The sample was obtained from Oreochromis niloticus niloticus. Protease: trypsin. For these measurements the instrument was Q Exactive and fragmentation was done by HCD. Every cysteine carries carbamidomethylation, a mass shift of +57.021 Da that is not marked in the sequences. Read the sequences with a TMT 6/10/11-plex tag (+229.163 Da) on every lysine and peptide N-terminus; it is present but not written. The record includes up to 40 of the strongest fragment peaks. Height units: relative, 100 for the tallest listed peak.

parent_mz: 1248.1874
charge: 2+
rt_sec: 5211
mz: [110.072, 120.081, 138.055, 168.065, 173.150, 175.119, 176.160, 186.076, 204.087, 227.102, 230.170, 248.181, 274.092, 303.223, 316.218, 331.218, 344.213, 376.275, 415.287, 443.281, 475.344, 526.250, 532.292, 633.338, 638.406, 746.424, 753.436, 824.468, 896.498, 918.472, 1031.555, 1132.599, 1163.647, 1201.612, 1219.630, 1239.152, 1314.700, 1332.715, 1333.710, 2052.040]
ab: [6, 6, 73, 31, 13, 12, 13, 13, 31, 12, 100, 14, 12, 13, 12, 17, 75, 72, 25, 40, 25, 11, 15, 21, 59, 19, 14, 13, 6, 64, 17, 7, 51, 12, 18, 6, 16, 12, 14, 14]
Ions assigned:
int(PE) 227.102
intact tag 230.170
a1 303.223
b1 331.218
y1 376.275
y2 475.344
int(PELAD) 526.250
b3 532.292
b4 633.338
y3 638.406
b5 746.424
y4 753.436
y5 824.468
b7 918.472
b8 1031.555
b9 1132.599
y8 1163.647
b10-H2O 1201.612
b10 1219.630
b11-H2O 1314.700
b11 1332.715
b11 isotope 1333.710
Proposed peptide: TSNTLGDITSIPELADYVK, very strong, 99%
Elemental formula: C105[13C]8H185N23[15N]2O37
Precursor mass error: +1.2 ppm
Explained intensity: 60%
Bonds covered: 14 of 18
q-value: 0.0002
Protein match: FERM domain containing kindlin 2 (FERMT2, A0A669E9J3)
Location: 423-441
Species: Oreochromis niloticus